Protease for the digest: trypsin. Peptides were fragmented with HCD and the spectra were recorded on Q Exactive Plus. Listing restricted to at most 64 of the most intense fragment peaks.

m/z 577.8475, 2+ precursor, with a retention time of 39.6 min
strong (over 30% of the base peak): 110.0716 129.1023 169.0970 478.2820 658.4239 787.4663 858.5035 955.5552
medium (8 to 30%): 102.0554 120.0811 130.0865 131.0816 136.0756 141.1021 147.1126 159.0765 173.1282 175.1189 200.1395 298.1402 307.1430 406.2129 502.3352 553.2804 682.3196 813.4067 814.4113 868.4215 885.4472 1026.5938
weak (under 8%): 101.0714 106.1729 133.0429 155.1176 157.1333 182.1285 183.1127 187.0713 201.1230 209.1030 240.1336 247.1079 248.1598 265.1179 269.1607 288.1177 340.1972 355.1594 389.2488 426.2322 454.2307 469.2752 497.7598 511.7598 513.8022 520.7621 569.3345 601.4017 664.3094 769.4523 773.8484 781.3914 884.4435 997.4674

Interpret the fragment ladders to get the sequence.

The 2+ precursor ion, m/z 577.8475, has neutral mass 1153.680 Da.

The y series goes from the C-terminus, and its starting value is water plus a proton (19.018):
y1 175.1189: +156.1011 = R
y3 389.2488: +214.1299 = possibly L/I + T
y4 502.3352: +113.0864 = L/I
y5 601.4017: +99.0665 = V
y6 658.4239: +57.0222 = G
y7 787.4663: +129.0424 = E
y8 858.5035: +71.0372 = A
y9 955.5552: +97.0517 = P
y10 1026.5938: +71.0386 = A
Whole peptide (MH+) minus the last y ion: 128.09 = K

The steps fix KAPAEGVL[214.1299]R, where a mass stands for residues that they leave open. Leu and Ile weigh the same, so both are written L.

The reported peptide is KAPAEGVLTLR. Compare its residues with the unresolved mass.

TL accounts for the 214.1299 gap (calc. 214.132).
Total: 1153.682 Da calculated, 1153.680 Da from the precursor.

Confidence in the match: high, 99%
Fragment assignments:
175.12,y1
389.25,y3
502.34,y4
601.40,y5
658.42,y6
787.47,y7
858.50,y8
955.56,y9
478.28,y9 2+
1026.59,y10
513.80,y10 2+
200.14,b2
769.45,y7-H2O
469.28,y9-H2O 2+
182.13,b2-H2O
183.11,b2-NH3
240.13,b5-H2O 2+
569.33,precursor-NH3 2+
141.10,int. AP-CO
169.10,int. AP
187.07,int. EG
298.14,int. PAE
355.16,int. PAEG
454.23,int. PAEGV
102.06,imm. E
Another precursor seems to contribute: TGESVEFVC(cam)K (2+), giving y1 147.11, b2 159.08, b3 288.12, y2 307.14, y3 406.21, y4 553.28, y5 682.32, y6 781.39, y7 868.42, y8 997.47